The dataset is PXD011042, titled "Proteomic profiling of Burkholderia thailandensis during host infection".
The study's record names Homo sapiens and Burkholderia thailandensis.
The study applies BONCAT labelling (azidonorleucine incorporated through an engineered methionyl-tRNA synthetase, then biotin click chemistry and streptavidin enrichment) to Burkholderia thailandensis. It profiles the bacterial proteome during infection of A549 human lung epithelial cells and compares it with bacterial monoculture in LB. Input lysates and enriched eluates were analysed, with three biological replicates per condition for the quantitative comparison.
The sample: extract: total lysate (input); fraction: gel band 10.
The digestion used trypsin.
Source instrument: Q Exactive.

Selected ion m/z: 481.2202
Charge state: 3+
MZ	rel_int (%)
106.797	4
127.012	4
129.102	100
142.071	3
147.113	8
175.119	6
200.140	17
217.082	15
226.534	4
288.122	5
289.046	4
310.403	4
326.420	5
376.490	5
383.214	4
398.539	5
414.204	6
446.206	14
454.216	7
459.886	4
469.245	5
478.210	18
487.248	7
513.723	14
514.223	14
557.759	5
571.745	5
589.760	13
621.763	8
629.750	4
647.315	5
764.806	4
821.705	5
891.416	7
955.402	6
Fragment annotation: 147.113: y1 +K, 955.402: y7, 478.210: y7^2, 513.723: y8^2 +A, 621.763: y10^2 +TD, 200.140: b2 +AK, 487.248: b5 +TDA, 129.102: y1-H2O, 647.315: y5-CH4SO, 446.206: y7-CH4SO^2, 589.760: y10-CH4SO^2, 469.245: b5-H2O, 459.886: parent-CH4SO^3, 288.122: int. TDA, 514.223: y8^2 M+1
Rank 1: AKTDAPM(ox)M(ox)EC(cam)KK (probable, 90%)
Mods: oxidation on M7, oxidation on M8 and carbamidomethylation on C10 | Formula: C57H100N16O21S3 | Theoretical neutral mass: 1440.6411 Da | Intensity explained: 69% | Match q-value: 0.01 | Protein: Elongation factor Ts (tsf, Q2SWZ7) | Residues: 14-25 | Protein's organism: Burkholderia thailandensis | Precursor neutral mass: 1440.639 Da | Order taken from the database: A1-K2, T3-D4, P6-K11